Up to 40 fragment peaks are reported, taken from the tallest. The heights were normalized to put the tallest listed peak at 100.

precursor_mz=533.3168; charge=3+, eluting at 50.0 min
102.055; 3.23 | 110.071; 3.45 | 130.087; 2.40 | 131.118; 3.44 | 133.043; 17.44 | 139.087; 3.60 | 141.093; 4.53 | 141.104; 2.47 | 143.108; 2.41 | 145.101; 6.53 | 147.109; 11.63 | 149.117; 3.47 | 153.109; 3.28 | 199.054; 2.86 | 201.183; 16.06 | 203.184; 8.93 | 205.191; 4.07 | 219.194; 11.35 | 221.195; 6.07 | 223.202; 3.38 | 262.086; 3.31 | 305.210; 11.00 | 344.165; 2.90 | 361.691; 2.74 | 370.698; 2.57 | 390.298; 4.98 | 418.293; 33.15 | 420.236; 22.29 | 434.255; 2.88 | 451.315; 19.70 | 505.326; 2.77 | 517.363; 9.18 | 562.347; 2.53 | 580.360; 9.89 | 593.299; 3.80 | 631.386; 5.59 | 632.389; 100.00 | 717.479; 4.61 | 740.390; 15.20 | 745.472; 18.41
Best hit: [iTRAQ8plex]-LVDIIC[Carbamidomethyl]EK[iTRAQ8plex] (0.99)
Mods: an iTRAQ 8-plex tag on the N-terminus, carbamidomethylation on C6 and an iTRAQ 8-plex tag on K8 | Monoisotopic mass: 1596.9370 Da | Precursor error: -5.3 ppm | Observed mass: 1596.929 Da
Matched peaks: immonium E at 102.06, immonium C(cam) at 133.04, intact tag at 305.21, y3-H2O^2 at 361.69, y3^2 at 370.70, a1 at 390.30, b1 at 418.29, y1 at 451.32, b2 at 517.36, y2-H2O at 562.35, y2 at 580.36, b3 at 632.39, a4 at 717.48, y3 at 740.39, b4 at 745.47

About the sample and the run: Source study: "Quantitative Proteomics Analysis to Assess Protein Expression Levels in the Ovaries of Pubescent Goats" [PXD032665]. The material is from Capra hircus. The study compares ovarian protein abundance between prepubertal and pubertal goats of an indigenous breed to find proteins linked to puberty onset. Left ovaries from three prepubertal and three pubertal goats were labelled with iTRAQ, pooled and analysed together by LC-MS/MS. The sample: strain: Anhui white goat; material: ovary; itraq mix: prepubertal and pubertal ovaries. Peptides were generated by digestion with trypsin. Acquired on Q Exactive HF.